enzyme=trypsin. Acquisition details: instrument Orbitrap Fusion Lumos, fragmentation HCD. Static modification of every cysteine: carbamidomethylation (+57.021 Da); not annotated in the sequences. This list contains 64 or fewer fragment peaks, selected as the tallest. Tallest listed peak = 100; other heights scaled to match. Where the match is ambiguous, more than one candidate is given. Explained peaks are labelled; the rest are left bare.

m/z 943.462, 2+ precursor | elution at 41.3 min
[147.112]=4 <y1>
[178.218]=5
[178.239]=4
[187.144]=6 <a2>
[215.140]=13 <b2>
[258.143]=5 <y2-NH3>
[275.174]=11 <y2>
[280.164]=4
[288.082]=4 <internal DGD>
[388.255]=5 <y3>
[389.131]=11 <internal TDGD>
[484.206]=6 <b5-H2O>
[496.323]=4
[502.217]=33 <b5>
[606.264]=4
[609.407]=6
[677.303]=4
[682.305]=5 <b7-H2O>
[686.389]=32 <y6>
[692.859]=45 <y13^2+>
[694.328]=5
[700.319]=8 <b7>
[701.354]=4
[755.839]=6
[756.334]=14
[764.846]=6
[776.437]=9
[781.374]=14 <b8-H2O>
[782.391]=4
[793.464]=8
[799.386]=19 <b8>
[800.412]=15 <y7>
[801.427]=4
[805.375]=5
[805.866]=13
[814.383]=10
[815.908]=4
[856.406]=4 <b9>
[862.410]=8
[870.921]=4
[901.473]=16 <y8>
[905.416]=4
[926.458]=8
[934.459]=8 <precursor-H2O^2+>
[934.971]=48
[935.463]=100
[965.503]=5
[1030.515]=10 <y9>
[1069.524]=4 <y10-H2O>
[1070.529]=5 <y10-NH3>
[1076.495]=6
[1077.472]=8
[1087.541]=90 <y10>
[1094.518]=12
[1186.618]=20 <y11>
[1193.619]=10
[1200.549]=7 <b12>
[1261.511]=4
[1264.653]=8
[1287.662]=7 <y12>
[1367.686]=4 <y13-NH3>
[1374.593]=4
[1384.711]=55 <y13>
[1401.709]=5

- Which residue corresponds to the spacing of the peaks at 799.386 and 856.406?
  The interval measures 57.020 and matches glycine (G), residue mass 57.021.

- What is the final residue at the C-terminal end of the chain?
  Lysine, i.e. K.

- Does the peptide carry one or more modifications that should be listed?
  Nope.

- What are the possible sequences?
  LTDGDPTVGETNPSNIQK (0.99)

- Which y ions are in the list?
  y1, y2, y3, y6, y7, y8, y9, y10, y11, y12 and y13.

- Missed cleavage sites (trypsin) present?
  The peptide contains none.

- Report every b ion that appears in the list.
  b2, b5, b7, b8, b9 and b12.

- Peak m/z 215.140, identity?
  m/z 215.140 = b2; the first 2 residues (LT), charge 1+.